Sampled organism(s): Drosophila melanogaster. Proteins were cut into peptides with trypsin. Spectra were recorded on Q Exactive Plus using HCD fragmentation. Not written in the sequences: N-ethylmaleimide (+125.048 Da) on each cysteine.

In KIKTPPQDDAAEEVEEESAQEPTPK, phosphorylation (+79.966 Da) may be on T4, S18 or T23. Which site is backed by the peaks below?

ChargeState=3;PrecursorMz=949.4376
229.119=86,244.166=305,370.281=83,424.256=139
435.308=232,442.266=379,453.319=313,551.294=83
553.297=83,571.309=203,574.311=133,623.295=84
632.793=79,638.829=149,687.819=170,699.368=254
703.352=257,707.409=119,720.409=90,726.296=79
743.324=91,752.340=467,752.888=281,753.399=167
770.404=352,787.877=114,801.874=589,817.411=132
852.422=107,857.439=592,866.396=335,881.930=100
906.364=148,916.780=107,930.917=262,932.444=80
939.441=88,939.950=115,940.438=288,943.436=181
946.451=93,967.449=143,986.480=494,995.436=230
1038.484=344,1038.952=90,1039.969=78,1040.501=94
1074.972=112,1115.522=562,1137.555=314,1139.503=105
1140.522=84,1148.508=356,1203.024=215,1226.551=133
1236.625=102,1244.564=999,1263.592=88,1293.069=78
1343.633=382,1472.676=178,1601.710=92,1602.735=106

Localization to T4 is in line with b14++ at 801.874, y8 at 857.439 and y11 at 1244.564; localization to S18 is not. The modification must be on T4, not on T23, to fit b14++ at 801.874, y8 at 857.439 and y11 at 1244.564. The location is T4: KIKT[Phospho]PPQDDAAEEVEEESAQEPTPK.

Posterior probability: 95%
Annotated peaks: EV internal = 229.119, y2 = 244.166, b3 = 370.281, y4-H2O = 424.256, y4 = 442.266, b4-H3PO4 = 453.319, b4 = 551.294, y5-H2O = 553.297, y5 = 571.309, b11-H3PO4++ = 574.311, b11++ = 623.295, b12-H3PO4++ = 638.829, b12++ = 687.819, y6 = 699.368, b13-H3PO4++ = 703.352, b13++ = 752.340, b14-H3PO4++ = 752.888, y7 = 770.404, b14++ = 801.874, b15-H3PO4++ = 817.411, y8 = 857.439, b15++ = 866.396, b16-H3PO4++ = 881.930, p-H3PO4+++ = 916.780, b16++ = 930.917, p-H2O+++ = 943.436, b17-H3PO4++ = 946.451, y9 = 986.480, b17++ = 995.436, b18++ = 1038.952, y10 = 1115.522, y21-H2O++ = 1139.503, y21++ = 1148.508, b21++ = 1203.024, y11-H2O = 1226.551, y11 = 1244.564, b23-H2O++ = 1293.069, y12 = 1343.633, y13 = 1472.676, y14 = 1601.710, b14 = 1602.735